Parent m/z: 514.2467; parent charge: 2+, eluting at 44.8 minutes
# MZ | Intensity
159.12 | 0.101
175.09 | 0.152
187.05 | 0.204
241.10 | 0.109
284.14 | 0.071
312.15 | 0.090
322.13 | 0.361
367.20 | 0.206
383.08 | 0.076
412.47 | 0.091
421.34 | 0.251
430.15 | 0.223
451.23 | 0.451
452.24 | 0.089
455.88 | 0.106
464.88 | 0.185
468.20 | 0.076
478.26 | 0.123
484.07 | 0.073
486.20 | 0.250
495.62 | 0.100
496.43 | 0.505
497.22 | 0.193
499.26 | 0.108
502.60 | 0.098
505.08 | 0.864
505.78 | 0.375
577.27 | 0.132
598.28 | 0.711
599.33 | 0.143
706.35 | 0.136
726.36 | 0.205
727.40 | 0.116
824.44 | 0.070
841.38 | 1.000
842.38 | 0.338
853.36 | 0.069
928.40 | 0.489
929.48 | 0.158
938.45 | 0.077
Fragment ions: y1 (175.09); y2 (322.13); y3 (451.23); y4 (598.28); y5 (726.36); y6 (841.38); y6^2 (421.34); y7 (928.40); y7^2 (464.88); b2 (187.05); b4 (430.15); b5 (577.27); b6 (706.35); b7 (853.36); y6-17 (824.44); y7-18^2 (455.88); b3-18 (284.14); a2 (159.12); parent-18^2 (505.08); y3+i (452.24); y4+i (599.33); y5+i (727.40); y6+i (842.38); y7+i (929.48)
Leading candidate: VSDQFEFR - very strong, 99%
Modified residues: none; Theoretical neutral mass: 1026.4771 Da; Share of listed intensity explained: 72%; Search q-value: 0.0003; Source protein: Probable butyrate kinase (buk, A0A031WCI2); Protein positions: 46-53; Organism: Clostridioides difficile; Neutral mass: 1026.479 Da

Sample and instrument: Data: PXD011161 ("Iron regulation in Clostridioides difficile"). The sample is from Clostridioides difficile 050-P50-2011. Experimental condition: material: cells (cytoplasmic proteome); genotype: wild type; treatment: high iron; dose: 15 µM iron; time: exponential growth phase; medium: Clostridium difficile minimal medium (CDMM). Digestion: trypsin. The measurements used LTQ Orbitrap Elite as the mass spectrometer and CID for fragmentation. MS2 resolution: low (0.5 m/z tolerance).